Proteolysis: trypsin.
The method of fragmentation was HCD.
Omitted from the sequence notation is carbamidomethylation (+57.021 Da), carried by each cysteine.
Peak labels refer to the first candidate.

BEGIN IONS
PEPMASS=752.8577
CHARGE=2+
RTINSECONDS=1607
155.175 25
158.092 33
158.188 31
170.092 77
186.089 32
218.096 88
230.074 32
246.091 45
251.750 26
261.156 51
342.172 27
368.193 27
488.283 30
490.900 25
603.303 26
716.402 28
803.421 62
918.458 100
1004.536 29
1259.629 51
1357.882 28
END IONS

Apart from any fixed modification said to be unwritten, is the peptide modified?
Negative.

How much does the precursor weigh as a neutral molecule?
1503.701 Da, calculated as (m/z − 1.00728) × 2.

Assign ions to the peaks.
261.16 = y2; 488.28 = y4; 603.30 = y5; 716.40 = y6; 803.42 = y7; 918.46 = y8; 1259.63 = y11; 246.09 = b2; 218.10 = a2

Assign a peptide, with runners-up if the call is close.
NMNNIDSIDNINK, probability 99%

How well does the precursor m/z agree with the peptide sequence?
Computed m/z 752.8567, giving +1.4 ppm error.

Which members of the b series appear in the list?
b2.

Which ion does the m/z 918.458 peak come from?
For m/z 918.458, the assignment is y8: the last 8 residues (DSIDNINK), charge 1+.

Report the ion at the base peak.
The ion y8 accounts for m/z 918.458: the last 8 residues (DSIDNINK), charge 1+.